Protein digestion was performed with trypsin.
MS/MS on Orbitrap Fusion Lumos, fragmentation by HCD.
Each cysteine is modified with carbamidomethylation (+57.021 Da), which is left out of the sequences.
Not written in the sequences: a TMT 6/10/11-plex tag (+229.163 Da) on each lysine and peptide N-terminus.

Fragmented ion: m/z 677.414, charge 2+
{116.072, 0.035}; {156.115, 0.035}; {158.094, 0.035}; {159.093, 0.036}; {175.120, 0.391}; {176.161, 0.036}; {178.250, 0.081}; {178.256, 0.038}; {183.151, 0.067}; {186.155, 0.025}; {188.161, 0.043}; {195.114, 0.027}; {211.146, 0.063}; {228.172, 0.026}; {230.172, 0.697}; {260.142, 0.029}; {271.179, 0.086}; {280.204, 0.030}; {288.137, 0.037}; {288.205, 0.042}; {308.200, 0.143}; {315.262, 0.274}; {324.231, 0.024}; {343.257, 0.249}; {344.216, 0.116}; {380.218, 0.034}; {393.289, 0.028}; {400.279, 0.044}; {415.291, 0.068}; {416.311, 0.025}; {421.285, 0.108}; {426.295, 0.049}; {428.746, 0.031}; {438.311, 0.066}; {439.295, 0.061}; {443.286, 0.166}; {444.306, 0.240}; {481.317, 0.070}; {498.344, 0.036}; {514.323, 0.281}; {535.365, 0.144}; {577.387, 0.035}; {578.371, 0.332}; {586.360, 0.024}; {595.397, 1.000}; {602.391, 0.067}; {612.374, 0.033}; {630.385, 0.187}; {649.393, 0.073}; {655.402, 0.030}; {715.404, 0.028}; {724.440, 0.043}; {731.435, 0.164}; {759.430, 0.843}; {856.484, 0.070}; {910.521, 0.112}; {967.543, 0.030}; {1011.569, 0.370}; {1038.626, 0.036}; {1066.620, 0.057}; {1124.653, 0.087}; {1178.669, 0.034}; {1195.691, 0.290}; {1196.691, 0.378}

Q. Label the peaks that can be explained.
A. 595.397 [y5], 759.430 [b4], 230.172 [intact tag], 175.120 [y1], 1011.569 [y8], 578.371 [y5-NH3], 315.262 [a1], 343.257 [b1], 444.306 [b2], 630.385 [b3], 731.435 [a4], 308.200 [int(PPI)], 910.521 [y7], 421.285 [int(PPIL)], 271.179 [y2-NH3], 481.317 [y4-NH3], 856.484 [b5], 602.391 [a3], 183.151 [int(PI-CO)], 211.146 [int(PI)], 1066.620 [b7], 426.295 [b2-H2O], 724.440 [y6], 288.205 [y2], 288.137 [int(TW)], 498.344 [y4], 1038.626 [a7], 159.093 [imm(W)], 158.094 [y1-NH3], 612.374 [b3-H2O], 260.142 [int(TW-CO)], 195.114 [int(PP)], 416.311 [a2], 324.231 [int(PIL)]

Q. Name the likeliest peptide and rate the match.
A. ITWEPPILR
Estimated probability: 99%

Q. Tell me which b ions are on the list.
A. b1, b2, b3, b4, b5 and b7.

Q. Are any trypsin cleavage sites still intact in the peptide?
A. None.

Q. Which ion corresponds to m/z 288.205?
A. m/z 288.205 is labelled y2, which refers to the last 2 residues (LR), charge 1+.